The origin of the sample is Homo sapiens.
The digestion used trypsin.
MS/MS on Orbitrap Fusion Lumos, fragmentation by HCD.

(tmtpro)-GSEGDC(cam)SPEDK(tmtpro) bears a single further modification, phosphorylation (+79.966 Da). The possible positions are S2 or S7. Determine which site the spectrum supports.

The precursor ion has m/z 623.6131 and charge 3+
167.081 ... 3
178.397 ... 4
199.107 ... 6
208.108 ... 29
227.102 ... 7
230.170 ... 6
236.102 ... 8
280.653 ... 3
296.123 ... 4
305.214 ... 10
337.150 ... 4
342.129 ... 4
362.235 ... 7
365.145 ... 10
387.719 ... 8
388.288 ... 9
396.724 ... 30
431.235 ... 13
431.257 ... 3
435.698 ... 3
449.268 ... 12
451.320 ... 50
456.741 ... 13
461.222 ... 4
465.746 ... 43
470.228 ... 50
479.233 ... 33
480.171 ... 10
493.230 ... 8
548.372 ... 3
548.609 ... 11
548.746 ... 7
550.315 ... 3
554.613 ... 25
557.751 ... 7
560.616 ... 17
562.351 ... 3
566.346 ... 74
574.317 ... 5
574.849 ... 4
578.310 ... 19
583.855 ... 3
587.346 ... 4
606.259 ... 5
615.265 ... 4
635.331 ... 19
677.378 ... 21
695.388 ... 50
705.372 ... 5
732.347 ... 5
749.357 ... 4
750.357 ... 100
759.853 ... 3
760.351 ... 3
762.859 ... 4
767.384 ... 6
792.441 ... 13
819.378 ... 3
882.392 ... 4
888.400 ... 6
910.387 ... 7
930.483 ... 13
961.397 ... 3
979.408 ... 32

S7 carries the modification: (tmtpro)-GSEGDC(cam)S(ph)PEDK(tmtpro). The site that agrees with b3 at 578.310, b4 at 635.331 and b5 at 750.357 is S7 and not S2.

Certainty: near certain
Peak labels:
- y1, 451.320
- y2, 566.346
- y3, 695.388
- y4, 792.441
- y4++, 396.724
- b1, 362.235
- b2, 449.268
- b3, 578.310
- b4, 635.331
- b5, 750.357
- b6, 910.387
- y3-H2O, 677.378
- y4-H2O++, 387.719
- y5-H3PO4++, 431.235
- b2-H2O, 431.257
- b5-H2O, 732.347
- b7-H3PO4, 979.408
- a3, 550.315
- a6, 882.392
- internal PE-CO, 199.107
- internal PE, 227.102
- internal PED, 342.129
- intact tag, 305.214